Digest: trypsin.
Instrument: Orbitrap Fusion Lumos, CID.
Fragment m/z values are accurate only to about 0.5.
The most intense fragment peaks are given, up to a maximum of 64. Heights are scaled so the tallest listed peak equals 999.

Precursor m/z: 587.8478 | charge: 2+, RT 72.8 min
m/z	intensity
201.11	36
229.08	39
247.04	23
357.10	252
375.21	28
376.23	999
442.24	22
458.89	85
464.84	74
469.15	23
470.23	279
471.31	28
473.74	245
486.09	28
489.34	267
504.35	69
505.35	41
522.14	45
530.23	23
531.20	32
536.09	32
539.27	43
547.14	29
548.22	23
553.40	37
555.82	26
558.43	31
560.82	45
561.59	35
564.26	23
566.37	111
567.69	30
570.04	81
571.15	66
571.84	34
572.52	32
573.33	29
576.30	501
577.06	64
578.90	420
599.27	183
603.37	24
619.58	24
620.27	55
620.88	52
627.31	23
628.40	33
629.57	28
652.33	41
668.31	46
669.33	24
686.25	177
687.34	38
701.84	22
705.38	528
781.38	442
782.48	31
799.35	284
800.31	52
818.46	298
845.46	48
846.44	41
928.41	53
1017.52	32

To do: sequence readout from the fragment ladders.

With m/z 587.8478 and charge 2+, the precursor has a neutral mass of 1173.681 Da.

y series, C-terminal residue first, counted from water plus a proton (19.018):
y1 376.23: +357.21 = K(+229.16)
y2 489.34: +113.11 = L/I
y3 576.30: +86.96 = S
y4 705.38: +129.08 = E
y5 818.46: +113.08 = L/I
From the final y ion to the whole peptide (MH+): 356.23 = a gap, not read here

Reading from the N-terminal end, the b series starts at a proton (1.007):
b2 229.08: +228.07 = a gap, perhaps D + L/I, or E + V, or M + P, or N + N
b3 357.10: +128.02 = Q
b4 470.23: +113.13 = L/I
b5 599.27: +129.04 = E
b6 686.25: +86.98 = S
b7 799.35: +113.10 = L/I
Beyond the last b ion, up to the whole peptide (MH+, less water): 357.33 = K(+229.16)

So far the sequence reads [gap 228.07]QLESLK[TMT6plex], with masses in place of the unread parts. Leu and Ile weigh the same, so both are written L.

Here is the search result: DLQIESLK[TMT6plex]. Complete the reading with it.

DL weighs 228.111, for the gap of 228.07.
Total: 1173.681 Da calculated, 1173.681 Da from the precursor.

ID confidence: 0.99
Identified fragments: [(376.23, "y1"), (705.38, "y4"), (576.30, "y3"), (781.38, "b7-H2O"), (578.90, "p-H2O(2+)"), (818.46, "y5"), (799.35, "b7"), (470.23, "b4"), (489.34, "y2"), (357.10, "b3"), (473.74, "y6(2+)"), (599.27, "b5"), (686.25, "b6"), (800.31, "b7 iso1"), (668.31, "b6-H2O"), (229.08, "b2"), (201.11, "a2"), (442.24, "a4")]